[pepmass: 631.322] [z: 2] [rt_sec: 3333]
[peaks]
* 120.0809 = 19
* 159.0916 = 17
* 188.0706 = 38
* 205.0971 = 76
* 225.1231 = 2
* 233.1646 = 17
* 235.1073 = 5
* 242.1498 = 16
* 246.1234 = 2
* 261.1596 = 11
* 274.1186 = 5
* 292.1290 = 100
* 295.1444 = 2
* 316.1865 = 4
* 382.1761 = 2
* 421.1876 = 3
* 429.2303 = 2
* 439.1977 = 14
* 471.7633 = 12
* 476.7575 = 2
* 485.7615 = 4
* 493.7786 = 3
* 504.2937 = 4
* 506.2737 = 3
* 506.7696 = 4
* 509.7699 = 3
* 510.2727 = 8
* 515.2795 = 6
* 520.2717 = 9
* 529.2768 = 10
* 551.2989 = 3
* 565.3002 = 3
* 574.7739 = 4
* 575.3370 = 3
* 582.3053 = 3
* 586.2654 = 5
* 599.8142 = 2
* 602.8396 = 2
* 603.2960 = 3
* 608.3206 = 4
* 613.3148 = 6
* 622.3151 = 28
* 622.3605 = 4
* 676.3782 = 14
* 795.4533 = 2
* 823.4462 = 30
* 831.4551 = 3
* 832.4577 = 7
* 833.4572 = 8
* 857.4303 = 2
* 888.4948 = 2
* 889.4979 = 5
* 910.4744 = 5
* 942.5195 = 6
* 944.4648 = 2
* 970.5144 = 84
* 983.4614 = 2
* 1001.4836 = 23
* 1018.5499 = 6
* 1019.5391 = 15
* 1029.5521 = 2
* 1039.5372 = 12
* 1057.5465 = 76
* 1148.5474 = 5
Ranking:
- LFSRATFFSW, almost certain, 99%
Molecular formula: C63H84N14O14
Monoisotopic mass: 1260.6291 Da
Bond coverage: 7 of 9
Peak assignments: 120.0809 immonium F, 159.0916 immonium W, 205.0971 y1, 233.1646 a2, 235.1073 internal FS, 261.1596 b2, 274.1186 y2-18, 292.1290 y2, 295.1444 internal FF, 382.1761 internal FFS, 421.1876 y3-18, 439.1977 y3, 476.7575 b8-18^2, 485.7615 b8^2, 504.2937 b4, 520.2717 b9-18^2, 529.2768 b9^2, 574.7739 y9^2, 586.2654 y4, 622.3151 p-18^2, 676.3782 b6, 795.4533 a7, 823.4462 b7, 942.5195 a8, 970.5144 b8, 1001.4836 y8, 1029.5521 a9, 1039.5372 b9-18, 1057.5465 b9, 1148.5474 y9

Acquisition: Recorded for this sample: run type: standard. How were the ions fragmented? By HCD. The peptides are synthetic standards.